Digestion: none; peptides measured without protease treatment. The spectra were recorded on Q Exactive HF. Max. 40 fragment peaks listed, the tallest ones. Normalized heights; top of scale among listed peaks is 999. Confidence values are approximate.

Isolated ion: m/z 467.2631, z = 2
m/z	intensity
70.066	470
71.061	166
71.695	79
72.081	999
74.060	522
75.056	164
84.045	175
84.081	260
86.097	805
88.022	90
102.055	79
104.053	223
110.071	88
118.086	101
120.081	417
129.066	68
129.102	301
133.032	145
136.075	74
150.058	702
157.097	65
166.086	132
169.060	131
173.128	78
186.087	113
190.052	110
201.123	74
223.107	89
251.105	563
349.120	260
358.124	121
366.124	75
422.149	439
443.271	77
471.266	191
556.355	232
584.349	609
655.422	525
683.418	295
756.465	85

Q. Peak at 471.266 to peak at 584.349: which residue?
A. Delta = 113.083; match: leucine or isoleucine (L/I) (residue mass 113.084).

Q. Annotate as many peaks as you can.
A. 150.06: y1, 251.11: y2, 471.27: b5, 584.35: b6, 683.42: b7, 443.27: a5, 556.36: a6, 655.42: a7, 129.10: internal GV-CO, 157.10: internal GV, 173.13: internal VT-CO, 201.12: internal VT, 72.08: immonium V, 74.06: immonium T, 86.10: immonium L/I, 104.05: immonium M

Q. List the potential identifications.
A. GRTGVLVTM
Match probability: 0.98
Competing matches: nothing close